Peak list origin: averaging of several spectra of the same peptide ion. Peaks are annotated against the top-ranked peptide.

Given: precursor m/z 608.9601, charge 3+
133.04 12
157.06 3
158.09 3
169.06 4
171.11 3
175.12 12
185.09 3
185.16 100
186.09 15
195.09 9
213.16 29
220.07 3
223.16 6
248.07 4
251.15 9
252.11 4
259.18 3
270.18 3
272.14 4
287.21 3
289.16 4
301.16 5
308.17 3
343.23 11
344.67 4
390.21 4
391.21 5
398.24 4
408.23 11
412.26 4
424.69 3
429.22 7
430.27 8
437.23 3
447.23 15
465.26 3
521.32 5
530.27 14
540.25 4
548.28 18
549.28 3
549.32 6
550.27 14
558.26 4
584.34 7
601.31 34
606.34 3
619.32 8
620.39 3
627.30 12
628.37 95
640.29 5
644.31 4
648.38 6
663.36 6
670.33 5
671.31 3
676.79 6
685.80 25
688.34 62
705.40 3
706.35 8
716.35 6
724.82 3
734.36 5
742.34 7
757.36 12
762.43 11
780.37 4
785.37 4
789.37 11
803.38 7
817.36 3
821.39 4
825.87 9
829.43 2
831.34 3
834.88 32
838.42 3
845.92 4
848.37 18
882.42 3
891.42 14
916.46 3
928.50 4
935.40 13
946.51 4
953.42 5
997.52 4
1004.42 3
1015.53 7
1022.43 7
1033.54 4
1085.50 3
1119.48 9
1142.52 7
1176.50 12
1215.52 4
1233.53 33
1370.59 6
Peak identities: {"y1 +R": 175.12, "y2 +N": 289.16, "y3 +T": 390.21, "y4 +G": 447.23, "y5 +T": 548.28, "y6 +A": 619.32, "y7 +S": 706.35, "b2 +VL": 213.16, "b3 +G": 270.18, "b4 +Q": 398.24, "b6 +LH": 648.38, "b7 +G": 705.40, "b8 +G": 762.43, "b10 +PS": 946.51, "b11 +S": 1033.54, "b18++": 825.87, "y1-NH3": 158.09, "y2-NH3": 272.14, "y4-H2O": 429.22, "y5-H2O": 530.27, "y6-H2O": 601.31, "y6-H2O++": 301.16, "y7-H2O": 688.34, "y7-H2O++": 344.67, "b10-H2O": 928.50, "b11-H2O": 1015.53, "b18-NH3++": 817.36, "a2": 185.16, "a6": 620.39, "int. LG": 171.11, "int. PS": 185.09, "int. GQ": 186.09, "int. HG": 195.09, "int. LH-CO": 223.16, "int. LH": 251.15, "int. HGG": 252.11, "int. LHG": 308.17, "int. LGQL": 412.26, "y5 iso1": 549.28}
Match: VLGQLHGGPSSC[Ammonia-loss]SATGTNR
Conf.: confident, 99%
Alternatives: none found
PTMs: ammonia loss on C12 | Monoisotopic mass: 1823.8584 Da | Matched intensity: 46% | Bonds covered: 15 of 18 | Residues the ladder does not order: V1-L2, L5-H6, P9-S10

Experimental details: Sample organism: Escherichia coli. Fragmentation technique: HCD.